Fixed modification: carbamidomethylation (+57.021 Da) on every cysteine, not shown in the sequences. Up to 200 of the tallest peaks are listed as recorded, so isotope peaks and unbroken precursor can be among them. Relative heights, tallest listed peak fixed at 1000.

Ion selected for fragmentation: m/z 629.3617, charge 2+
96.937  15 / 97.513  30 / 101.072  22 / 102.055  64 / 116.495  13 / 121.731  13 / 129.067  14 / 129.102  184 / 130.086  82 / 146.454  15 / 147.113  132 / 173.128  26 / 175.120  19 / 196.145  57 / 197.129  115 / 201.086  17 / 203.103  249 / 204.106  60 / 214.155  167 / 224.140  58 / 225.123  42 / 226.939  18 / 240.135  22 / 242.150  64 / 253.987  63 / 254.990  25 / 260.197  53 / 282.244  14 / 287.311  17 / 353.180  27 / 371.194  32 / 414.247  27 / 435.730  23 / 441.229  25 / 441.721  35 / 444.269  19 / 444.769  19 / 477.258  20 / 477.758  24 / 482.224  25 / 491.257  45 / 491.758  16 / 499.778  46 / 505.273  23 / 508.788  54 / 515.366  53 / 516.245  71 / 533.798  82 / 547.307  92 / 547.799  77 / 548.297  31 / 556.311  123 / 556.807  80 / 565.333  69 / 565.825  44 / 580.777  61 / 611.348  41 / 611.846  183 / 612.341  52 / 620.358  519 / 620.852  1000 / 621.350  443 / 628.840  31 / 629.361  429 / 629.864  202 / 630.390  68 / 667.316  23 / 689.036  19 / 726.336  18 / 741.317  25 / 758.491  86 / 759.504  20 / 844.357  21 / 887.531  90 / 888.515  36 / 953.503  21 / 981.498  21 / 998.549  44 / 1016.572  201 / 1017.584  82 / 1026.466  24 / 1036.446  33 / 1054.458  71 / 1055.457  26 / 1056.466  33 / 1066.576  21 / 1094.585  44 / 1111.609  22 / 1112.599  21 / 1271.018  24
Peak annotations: {"147.11": "y(1) +K", "260.20": "y(2) +L", "515.37": "y(4) +RV", "758.49": "y(6) +KD", "887.53": "y(7) +E", "444.27": "y(7)^2", "1016.57": "y(8) +E", "508.79": "y(8)^2", "565.33": "y(9)^2 +L", "242.15": "b(2) +QL", "371.19": "b(3) +E", "1111.61": "b(9)", "556.31": "b(9)^2", "129.10": "y(1)-18", "130.09": "y(1)-17", "499.78": "y(8)-18^2", "224.14": "b(2)-18", "225.12": "b(2)-17", "353.18": "b(3)-18", "482.22": "b(4)-18", "726.34": "b(6)-17", "441.23": "b(7)-18^2", "441.72": "b(7)-17^2", "981.50": "b(8)-17", "491.26": "b(8)-17^2", "1094.59": "b(9)-17", "547.31": "b(9)-18^2", "547.80": "b(9)-17^2", "101.07": "a(1)", "214.16": "a(2)", "620.36": "p-18^2", "620.85": "p-17^2", "629.36": "p^2", "102.06": "immonium E", "444.77": "y(7)^2 13C", "491.76": "b(8)-17^2 13C", "548.30": "b(9)-17^2 13C", "621.35": "p-17^2 13C", "629.86": "p^2 13C", "1017.58": "y(8) 13C"}
Top hit: QLEEKDRVLK
Probability correct: 0.99
Competing matches: none
Modified residues: none
Chemical formula: C54H96N16O18
Monoisotopic mass: 1256.7089 Da
Precursor error: -0.0 ppm
Share of listed intensity explained: 70%
Protein: MICOS complex subunit MIC19 (CHCHD3, Q9NX63)
Protein positions: 126-135
Neutral mass: 1256.709 Da
Residues the ladder does not order: K5-D6, R7-V8

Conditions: Species in the dataset: Homo sapiens and Mus musculus. The protease used was trypsin. Recorded on Q Exactive.